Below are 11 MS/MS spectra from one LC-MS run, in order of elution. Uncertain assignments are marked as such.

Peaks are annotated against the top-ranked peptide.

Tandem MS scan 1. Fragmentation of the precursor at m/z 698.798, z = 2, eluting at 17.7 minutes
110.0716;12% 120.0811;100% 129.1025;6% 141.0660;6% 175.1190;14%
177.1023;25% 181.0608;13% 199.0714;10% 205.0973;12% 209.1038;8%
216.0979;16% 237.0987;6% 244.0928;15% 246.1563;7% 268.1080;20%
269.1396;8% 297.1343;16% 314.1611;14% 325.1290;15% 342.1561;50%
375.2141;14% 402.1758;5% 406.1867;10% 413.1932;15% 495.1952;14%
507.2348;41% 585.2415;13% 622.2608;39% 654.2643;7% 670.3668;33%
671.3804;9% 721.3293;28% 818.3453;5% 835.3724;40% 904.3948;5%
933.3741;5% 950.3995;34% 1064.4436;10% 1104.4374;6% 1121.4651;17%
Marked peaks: 175.1190: y1 +R, 246.1563: y2 +A, 406.1867: y3 +C[Carbamidomethyl], 507.2348: y4 +T, 622.2608: y5 +D, 721.3293: y6 +V, 835.3724: y7 +N, 950.3995: y8 +N[Deamidated], 1064.4436: y9 +N, 1121.4651: y10 +G, 818.3453: y7-NH3, 933.3741: y8-NH3, 1104.4374: y10-NH3, 177.1023: int(GF-CO), 205.0973: int(GF), 120.0811: imm(F)
First choice: AGFGNN[Deamidated]NVDTC[Carbamidomethyl]AR [confident, 99%]
Chemical formula: C55H85N19O22S
Precursor neutral mass: 1395.581 Da

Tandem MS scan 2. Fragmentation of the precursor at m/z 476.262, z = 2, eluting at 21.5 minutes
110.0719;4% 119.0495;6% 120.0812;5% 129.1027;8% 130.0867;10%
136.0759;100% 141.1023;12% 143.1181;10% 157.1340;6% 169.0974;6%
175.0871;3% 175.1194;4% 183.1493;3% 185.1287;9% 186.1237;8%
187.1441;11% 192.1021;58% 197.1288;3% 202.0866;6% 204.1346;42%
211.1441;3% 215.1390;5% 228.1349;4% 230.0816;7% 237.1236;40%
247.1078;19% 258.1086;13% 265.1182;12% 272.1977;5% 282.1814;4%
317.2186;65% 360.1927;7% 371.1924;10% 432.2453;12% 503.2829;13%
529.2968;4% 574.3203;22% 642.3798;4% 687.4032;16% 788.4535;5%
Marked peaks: no ion series assigned
First choice: unassigned
Precursor neutral mass: 950.509 Da

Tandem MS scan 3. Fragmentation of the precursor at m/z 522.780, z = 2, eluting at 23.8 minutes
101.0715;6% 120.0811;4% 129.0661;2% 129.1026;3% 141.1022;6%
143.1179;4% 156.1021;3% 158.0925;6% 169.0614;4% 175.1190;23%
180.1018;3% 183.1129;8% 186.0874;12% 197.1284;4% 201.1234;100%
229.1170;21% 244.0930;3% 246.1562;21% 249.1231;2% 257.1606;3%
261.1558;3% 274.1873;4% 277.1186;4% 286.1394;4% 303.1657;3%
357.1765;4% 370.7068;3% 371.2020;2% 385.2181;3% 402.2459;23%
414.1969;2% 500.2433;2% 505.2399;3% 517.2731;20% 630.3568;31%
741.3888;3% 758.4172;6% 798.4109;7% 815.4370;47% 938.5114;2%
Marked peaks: 175.1190: y1 +R, 274.1873: y2 +V, 402.2459: y3 +Q, 517.2731: y4 +D, 630.3568: y5 +L, 758.4172: y6 +Q, 815.4370: y7 +G, 229.1170: b2 +DL, 286.1394: b3 +G, 414.1969: b4 +Q, 158.0925: y1-NH3, 257.1606: y2-NH3, 385.2181: y3-NH3, 500.2433: y4-NH3, 741.3888: y6-NH3, 370.7068: y6-H2O^2, 371.2020: y6-NH3^2, 798.4109: y7-NH3, 201.1234: a2, 186.0874: int(GQ), 244.0930: int(DQ), 357.1765: int(QLD), 101.0715: imm(Q)
First choice: DLGQLDQVR with an M+1 precursor [confident, 99%]
Chemical formula: C43H74N14O16
Protein match: Phenylalanine--tRNA ligase alpha subunit (pheS, A0A177N534)
Precursor neutral mass: 1043.545 Da (M+1 peak)

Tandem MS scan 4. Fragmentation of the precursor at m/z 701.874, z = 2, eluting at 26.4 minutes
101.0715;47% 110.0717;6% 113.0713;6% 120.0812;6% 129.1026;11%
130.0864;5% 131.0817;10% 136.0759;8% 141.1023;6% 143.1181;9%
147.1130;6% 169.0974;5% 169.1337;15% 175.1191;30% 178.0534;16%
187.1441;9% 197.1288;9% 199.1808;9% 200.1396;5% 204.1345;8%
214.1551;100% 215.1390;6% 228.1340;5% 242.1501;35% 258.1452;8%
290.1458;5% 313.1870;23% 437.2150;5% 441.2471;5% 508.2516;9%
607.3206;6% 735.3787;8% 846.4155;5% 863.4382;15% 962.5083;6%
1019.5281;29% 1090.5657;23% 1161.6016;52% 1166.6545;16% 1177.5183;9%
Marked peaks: 175.1191: y1 +R, 290.1458: y2 +D, 437.2150: y3 +F, 508.2516: y4 +A, 607.3206: y5 +V, 735.3787: y6 +Q, 863.4382: y7 +Q, 962.5083: y8 +V, 1019.5281: y9 +G, 1090.5657: y10 +A, 1161.6016: y11 +A, 242.1501: b2 +[Carbamidomethyl]-AI, 313.1870: b3 +A, 441.2471: b5 +AG, 846.4155: y7-NH3, 101.0715: a1, 214.1551: a2, 200.1396: int(VQ-CO), 228.1340: int(VQ), 120.0812: imm(F)
First choice: [Carbamidomethyl]-AIAAGVQQVAFDR [likely, 65%]; other [unlikely, 35%]
Precursor neutral mass: 1401.733 Da

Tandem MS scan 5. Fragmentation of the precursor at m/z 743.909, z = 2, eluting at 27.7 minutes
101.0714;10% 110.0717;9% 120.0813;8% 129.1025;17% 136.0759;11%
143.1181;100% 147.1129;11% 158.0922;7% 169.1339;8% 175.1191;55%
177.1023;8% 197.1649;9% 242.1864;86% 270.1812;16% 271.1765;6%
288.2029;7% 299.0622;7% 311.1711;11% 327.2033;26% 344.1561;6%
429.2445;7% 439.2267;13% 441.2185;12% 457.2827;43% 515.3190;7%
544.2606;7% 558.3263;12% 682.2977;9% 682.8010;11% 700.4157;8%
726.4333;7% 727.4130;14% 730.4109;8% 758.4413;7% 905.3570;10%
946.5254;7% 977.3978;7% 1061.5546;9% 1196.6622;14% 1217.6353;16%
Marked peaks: 147.1129: y1 +K, 457.2827: y5, 558.3263: y6 +T, 758.4413: y8 +SL, 946.5254: y10 +ST, 1061.5546: y11 +D, 1217.6353: y13 +GV, 270.1812: b2 +[Carbamidomethyl]-LV, 327.2033: b3 +G, 129.1025: y1-H2O, 271.1765: y3-H2O, 143.1181: a1, 242.1864: a2, 311.1711: int(PAAA)
First choice: [Carbamidomethyl]-LVGVDSTSLTPAAAK [likely, 70%]; other [unlikely, 30%]
Precursor neutral mass: 1485.803 Da

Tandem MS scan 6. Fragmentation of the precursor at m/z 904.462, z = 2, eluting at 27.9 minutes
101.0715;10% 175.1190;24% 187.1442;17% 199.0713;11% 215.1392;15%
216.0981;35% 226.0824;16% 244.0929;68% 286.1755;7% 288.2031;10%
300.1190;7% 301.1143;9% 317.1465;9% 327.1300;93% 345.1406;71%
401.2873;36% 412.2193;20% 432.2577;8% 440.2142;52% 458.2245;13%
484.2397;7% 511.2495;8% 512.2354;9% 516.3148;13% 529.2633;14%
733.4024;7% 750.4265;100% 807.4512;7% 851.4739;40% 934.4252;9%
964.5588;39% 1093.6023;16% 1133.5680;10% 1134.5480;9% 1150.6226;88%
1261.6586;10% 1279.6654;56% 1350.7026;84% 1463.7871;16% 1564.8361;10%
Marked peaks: 175.1190: y1 +R, 288.2031: y2 +L, 401.2873: y3 +I, 516.3148: y4 +D, 750.4265: y6 +PH, 851.4739: y7 +T, 964.5588: y8 +L, 1093.6023: y9 +E, 1150.6226: y10 +G, 1279.6654: y11 +E, 1350.7026: y12 +A, 1463.7871: y13 +I, 1564.8361: y14 +T, 244.0929: b2 +[Carbamidomethyl]-GE, 345.1406: b3 +T, 458.2245: b4 +I, 529.2633: b5 +A, 733.4024: y6-NH3, 1261.6586: y11-H2O, 226.0824: b2-H2O, 327.1300: b3-H2O, 440.2142: b4-H2O, 511.2495: b5-H2O, 216.0981: a2, 317.1465: a3, 187.1442: int(TI-CO), 215.1392: int(TI), 286.1755: int(TIA)
First choice: [Carbamidomethyl]-GETIAEGELTPHDILR [likely, 70%]; other [unlikely, 30%]
Precursor neutral mass: 1806.909 Da

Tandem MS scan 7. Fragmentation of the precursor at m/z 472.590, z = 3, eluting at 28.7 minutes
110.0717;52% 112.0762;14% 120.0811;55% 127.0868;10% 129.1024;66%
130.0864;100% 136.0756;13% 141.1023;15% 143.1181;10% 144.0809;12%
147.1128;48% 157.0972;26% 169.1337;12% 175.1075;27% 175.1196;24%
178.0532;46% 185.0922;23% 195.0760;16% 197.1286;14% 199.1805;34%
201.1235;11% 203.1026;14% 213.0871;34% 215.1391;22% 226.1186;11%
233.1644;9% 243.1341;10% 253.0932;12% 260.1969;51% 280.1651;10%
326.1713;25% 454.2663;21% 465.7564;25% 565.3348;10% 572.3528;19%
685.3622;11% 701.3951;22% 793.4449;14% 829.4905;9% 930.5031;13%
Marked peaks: 147.1128: y1 +K, 260.1969: y2 +I, 565.3348: y5 +ASF, 793.4449: y7 +DI, 930.5031: y8 +H, 465.7564: y8^2, 203.1026: b2 +TT, 129.1024: y1-H2O, 130.0864: y1-NH3, 185.0922: b2-H2O, 175.1075: a2, 169.1337: int(PV-CO), 197.1286: int(PV), 253.0932: int(HD), 110.0717: imm(H), 120.0811: imm(F)
First choice: TTSPVHDIASFIK [confident, 99%]
Chemical formula: C64H102N16O20
Precursor neutral mass: 1414.748 Da

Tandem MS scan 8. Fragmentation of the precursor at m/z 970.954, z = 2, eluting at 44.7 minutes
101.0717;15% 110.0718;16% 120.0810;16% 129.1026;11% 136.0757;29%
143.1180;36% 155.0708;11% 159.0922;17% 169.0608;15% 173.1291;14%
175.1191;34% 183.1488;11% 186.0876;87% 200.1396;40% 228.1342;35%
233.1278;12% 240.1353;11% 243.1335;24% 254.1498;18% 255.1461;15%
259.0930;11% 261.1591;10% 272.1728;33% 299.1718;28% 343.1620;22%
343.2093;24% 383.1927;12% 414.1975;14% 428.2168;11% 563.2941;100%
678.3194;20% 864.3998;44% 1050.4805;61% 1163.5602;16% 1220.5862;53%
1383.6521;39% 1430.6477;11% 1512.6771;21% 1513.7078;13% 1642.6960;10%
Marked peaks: 175.1191: y1 +R, 272.1728: y2 +P, 343.2093: y3 +A, 563.2941: y5 +GY, 678.3194: y6 +D, 864.3998: y7 +W, 1050.4805: y8 +W, 1163.5602: y9 +L, 1220.5862: y10 +G, 1383.6521: y11 +Y, 186.0876: b2 +AN, 299.1718: b3 +L, 428.2168: b4 +E, 255.1461: y2-NH3, 169.0608: b2-NH3, 200.1396: int(NL-CO), 228.1342: int(NL), 243.1335: int(LE), 259.0930: int(EE), 136.0757: imm(Y), 159.0922: imm(W)
First choice: ANLEEYGLWWDGYAPR with an M+1 precursor [confident, 99%]
Chemical formula: C91H122N22O26
Precursor neutral mass: 1939.893 Da (M+1 peak)

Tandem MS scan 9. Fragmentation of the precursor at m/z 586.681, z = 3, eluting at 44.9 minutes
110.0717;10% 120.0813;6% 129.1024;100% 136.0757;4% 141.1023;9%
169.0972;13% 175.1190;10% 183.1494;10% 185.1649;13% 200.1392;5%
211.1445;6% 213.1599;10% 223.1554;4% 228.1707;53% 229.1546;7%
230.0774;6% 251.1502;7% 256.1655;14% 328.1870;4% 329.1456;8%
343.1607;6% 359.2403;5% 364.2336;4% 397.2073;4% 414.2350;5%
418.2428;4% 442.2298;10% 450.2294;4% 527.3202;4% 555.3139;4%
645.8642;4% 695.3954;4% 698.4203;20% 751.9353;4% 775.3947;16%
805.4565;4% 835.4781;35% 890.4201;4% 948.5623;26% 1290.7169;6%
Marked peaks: 175.1190: y1 +R, 359.2403: y3 +LA, 698.4203: y6 +LPE, 835.4781: y7 +H, 418.2428: y7^2, 948.5623: y8 +L, 1290.7169: y11 +DNI, 645.8642: y11^2, 695.3954: y12^2 +V, 751.9353: y13^2 +I, 256.1655: b2 +[Carbamidomethyl]-VV, 129.1024: a1, 228.1707: a2, 183.1494: int(LP-CO), 185.1649: int(VI-CO), 211.1445: int(LP), 213.1599: int(VI), 223.1554: int(LH-CO), 230.0774: int(DN), 251.1502: int(LH), 328.1870: int(IVD), 329.1456: int(VDN), 343.1607: int(DNI), 364.2336: int(ILH), 442.2298: int(IVDN), 110.0717: imm(H)
First choice: [Carbamidomethyl]-VVIVDNILHLPELAR [likely, 65%]; other [unlikely, 35%]
Precursor neutral mass: 1757.021 Da

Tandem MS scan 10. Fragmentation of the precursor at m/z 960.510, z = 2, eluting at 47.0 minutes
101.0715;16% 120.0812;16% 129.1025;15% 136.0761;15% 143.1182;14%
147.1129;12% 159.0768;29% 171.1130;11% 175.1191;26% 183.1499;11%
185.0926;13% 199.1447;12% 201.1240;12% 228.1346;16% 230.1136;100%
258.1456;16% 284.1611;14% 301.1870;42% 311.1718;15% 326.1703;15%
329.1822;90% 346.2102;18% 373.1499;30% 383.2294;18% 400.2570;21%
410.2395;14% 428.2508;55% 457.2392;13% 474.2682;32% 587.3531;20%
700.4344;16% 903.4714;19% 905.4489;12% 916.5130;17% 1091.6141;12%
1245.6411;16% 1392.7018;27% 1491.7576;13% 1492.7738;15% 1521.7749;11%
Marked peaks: 147.1129: y1 +K, 346.2102: y3 +AQ, 474.2682: y4 +Q, 587.3531: y5 +I, 700.4344: y6 +L, 916.5130: y8 +TD, 1245.6411: y11 +DDV, 1392.7018: y12 +F, 1491.7576: y13 +V, 159.0768: b2 +TG, 230.1136: b3 +A, 329.1822: b4 +V, 428.2508: b5 +V, 129.1025: y1-H2O, 258.1456: y2-NH3, 457.2392: y4-NH3, 311.1718: b4-H2O, 410.2395: b5-H2O, 301.1870: a4, 400.2570: a5, 143.1182: int(AV-CO), 171.1130: int(AV), 199.1447: int(VV), 201.1240: int(VT), 228.1346: int(GAV), 101.0715: imm(Q), 120.0812: imm(F), 1492.7738: y13+i
First choice: TGAVVVFDDVTDLIQAQK with an M+1 precursor [confident, 99%]
Chemical formula: C85H139N21O29
Precursor neutral mass: 1919.005 Da (M+1 peak)

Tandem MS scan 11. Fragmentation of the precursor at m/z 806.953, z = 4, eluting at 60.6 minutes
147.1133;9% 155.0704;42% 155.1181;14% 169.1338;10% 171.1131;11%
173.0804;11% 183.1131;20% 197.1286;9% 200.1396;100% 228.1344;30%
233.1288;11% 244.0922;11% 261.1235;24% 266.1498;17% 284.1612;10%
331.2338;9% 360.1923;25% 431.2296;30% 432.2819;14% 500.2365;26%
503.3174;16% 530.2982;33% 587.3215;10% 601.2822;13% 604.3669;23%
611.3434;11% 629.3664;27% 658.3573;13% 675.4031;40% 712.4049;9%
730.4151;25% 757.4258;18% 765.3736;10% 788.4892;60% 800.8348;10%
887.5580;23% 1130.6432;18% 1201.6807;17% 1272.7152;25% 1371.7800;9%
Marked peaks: 147.1133: y1 +K, 331.2338: y3 +AL, 432.2819: y4 +T, 503.3174: y5 +A, 604.3669: y6 +T, 675.4031: y7 +A, 788.4892: y8 +I, 887.5580: y9 +V, 1130.6432: y11 +DQ, 1201.6807: y12 +A, 1272.7152: y13 +A, 1371.7800: y14 +V, 228.1344: b2 +NL, 587.3215: b5 +PYV, 658.3573: b6 +A, 757.4258: b7 +V, 200.1396: a2, 169.1338: int(PV-CO), 171.1131: int(VA), 197.1286: int(PV), 233.1288: int(PY-CO), 244.0922: int(DQ), 261.1235: int(PY), 266.1498: int(PVS-H2O), 284.1612: int(PVS), 360.1923: int(PYV), 431.2296: int(PYVA), 500.2365: int(PTSVD), 530.2982: int(PYVAV), 629.3664: int(PYVAVV)
First choice: NLPYVAVVTPTSVDPVSLVAADQVIATATALK with an M+1 precursor [confident, 99%]
Chemical formula: C146H243N35O46
Protein match: Large ribosomal subunit protein uL4 (rplD, A0A177N287)
Precursor neutral mass: 3223.783 Da (M+1 peak)

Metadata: Sample organism: Methylomonas sp. Proteins were digested with trypsin. Fragment spectra were generated by HCD and measured on Q Exactive Plus.